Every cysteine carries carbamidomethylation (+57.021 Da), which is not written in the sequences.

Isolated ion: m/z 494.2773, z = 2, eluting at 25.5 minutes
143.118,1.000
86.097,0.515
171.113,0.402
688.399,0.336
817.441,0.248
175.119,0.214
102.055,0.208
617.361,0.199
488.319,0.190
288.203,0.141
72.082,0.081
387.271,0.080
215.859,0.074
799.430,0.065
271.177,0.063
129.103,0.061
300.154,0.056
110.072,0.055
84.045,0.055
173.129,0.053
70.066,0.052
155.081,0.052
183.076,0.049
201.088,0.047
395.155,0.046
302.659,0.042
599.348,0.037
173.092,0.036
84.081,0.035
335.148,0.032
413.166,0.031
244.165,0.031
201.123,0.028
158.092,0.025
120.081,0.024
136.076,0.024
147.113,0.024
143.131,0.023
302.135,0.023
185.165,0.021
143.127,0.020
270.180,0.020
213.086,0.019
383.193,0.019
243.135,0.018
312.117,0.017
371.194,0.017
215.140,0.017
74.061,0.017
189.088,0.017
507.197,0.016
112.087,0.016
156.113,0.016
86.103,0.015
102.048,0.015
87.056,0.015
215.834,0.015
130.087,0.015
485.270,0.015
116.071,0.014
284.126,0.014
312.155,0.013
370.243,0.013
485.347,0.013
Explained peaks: y1 +R (175.119), y2 +L (288.203), y3 +V (387.271), y4 +T (488.319), y5 +E (617.361), y6 +A (688.399), y7 +E (817.441), b2 +GL (171.113), b3 +E (300.154), b4 +A (371.194), y1-NH3 (158.092), y2-NH3 (271.177), y3-NH3 (370.243), y5-H2O (599.348), y7-H2O (799.430), a2 (143.118), parent-H2O++ (485.270), int(EA-CO) (173.092), int(TV-CO) (173.129), int(EA-H2O) (183.076), int(EA) (201.088), int(TV) (201.123), int(LE-CO) (215.140), int(LE) (243.135), int(AET-H2O) (284.126), int(AET) (302.135), imm(V) (72.082), imm(T) (74.061), imm(E-H2O) (84.045), imm(L/I) (86.097), imm(E) (102.055), imm(R-NH3) (112.087)
Suggested sequence: GLEAETVLR
Match probability: 99%
Also possible: nothing close
PTMs: none
Calculated mass: 986.5397 Da
Precursor error: +0.4 ppm
Backbone bonds with an ion: 7 of 8
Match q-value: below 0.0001
From protein: Lamin (EmuJ_000973400, A0A068YFE8)
Location: 232-240
Protein's organism: Echinococcus multilocularis
Precursor neutral mass: 986.540 Da
Order not fixed by the main ion series: G1-L2

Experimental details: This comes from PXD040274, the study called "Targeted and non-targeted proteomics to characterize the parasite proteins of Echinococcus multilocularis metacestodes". Sample species: Echinococcus multilocularis. Recorded for this sample: material: metacestode vesicle tissue; method: nanoLC C18, Q Exactive, data-dependent label-free. The peptides result from digestion with trypsin. Which fragmentation method? HCD.